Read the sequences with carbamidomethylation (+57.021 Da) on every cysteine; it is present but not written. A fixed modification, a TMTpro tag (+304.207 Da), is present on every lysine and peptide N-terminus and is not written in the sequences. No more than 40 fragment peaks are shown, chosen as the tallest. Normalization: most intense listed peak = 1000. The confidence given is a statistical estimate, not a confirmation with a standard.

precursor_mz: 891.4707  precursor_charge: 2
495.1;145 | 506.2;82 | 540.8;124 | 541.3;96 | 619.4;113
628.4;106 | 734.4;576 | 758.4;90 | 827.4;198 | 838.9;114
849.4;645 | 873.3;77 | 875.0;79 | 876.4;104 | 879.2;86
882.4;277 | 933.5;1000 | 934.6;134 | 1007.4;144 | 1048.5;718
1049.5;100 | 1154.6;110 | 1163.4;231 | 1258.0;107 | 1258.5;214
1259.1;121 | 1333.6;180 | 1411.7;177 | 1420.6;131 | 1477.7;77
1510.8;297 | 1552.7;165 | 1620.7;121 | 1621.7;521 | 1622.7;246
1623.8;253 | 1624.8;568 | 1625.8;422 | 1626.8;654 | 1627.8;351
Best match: GSGIDDSAFSAVVPR [0.99]
Modifications: only the fixed ones
Chemical formula: C71[13C]7H125N19[15N]2O26
Theoretical neutral mass: 1780.9280 Da
Share of listed intensity explained: 54%
Backbone bonds with an ion: 11 of 14
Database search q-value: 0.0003
Protein: Ribonuclease J (rnj, A0A291QGQ4)
Location: 499-513
Protein's organism: Streptomyces formicae
Order not shown by the fragments: S7-A8, A11-V12, P14-R15
Assignments: 933.5 is y9, 1048.5 is y10, 849.4 is b6, 734.4 is b5, 1510.8 is b13, 882.4 is precursor-18^2+, 1163.4 is y11, 1258.5 is y12-18, 1333.6 is y13, 1411.7 is b12, 1007.4 is b8, 934.6 is y9 isotope, 1420.6 is y14, 619.4 is b4, 1154.6 is b9, 628.4 is y6, 1049.5 is y10 isotope, 541.3 is y5, 758.4 is y7-17, 506.2 is b3

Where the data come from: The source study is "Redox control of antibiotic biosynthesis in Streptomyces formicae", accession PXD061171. Sample organism: Streptomyces formicae. Sample details: material: whole-cell biomass; medium: SFM agar; time: 5 days growth. Enzyme: trypsin. Note that the data were acquired on Orbitrap Eclipse with CID fragmentation. Fragments were measured at unit resolution, so match them within 0.5 m/z.